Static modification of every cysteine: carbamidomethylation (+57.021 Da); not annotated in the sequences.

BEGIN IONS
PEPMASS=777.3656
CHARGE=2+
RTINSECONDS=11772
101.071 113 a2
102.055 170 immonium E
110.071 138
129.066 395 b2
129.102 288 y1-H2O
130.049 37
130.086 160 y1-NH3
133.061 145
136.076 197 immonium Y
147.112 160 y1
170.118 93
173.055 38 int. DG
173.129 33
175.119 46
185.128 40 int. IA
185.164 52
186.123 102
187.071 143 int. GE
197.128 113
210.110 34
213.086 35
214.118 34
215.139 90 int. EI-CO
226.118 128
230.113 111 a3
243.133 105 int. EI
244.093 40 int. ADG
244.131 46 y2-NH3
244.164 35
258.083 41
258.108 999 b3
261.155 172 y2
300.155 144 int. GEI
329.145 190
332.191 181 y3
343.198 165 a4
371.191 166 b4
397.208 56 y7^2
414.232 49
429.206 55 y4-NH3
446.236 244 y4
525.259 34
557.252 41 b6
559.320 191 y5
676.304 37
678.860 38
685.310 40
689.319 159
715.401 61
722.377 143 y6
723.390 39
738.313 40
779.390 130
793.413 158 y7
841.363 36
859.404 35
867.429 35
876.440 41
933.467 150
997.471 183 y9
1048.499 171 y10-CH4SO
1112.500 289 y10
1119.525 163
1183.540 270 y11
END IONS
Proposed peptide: AGEIADGM[+15.9949]AYLNANK [0.99]
Modifications: oxidation on M8
Theoretical neutral mass: 1552.7192 Da
Explained intensity: 71%
Source protein: Insulin-like growth factor 1 receptor (IGF1R, P08069)
Protein's organism: Homo sapiens
Residues the ladder does not order: A1-G2, G7-M8

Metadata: Material from Homo sapiens was analysed. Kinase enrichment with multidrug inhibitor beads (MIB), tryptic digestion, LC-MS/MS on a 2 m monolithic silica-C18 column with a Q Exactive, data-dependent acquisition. Sample conditions: extract: multidrug inhibitor bead kinase enrichment; method: 2 m monolithic silica-C18 column, Q Exactive. Fragmentation was carried out by HCD.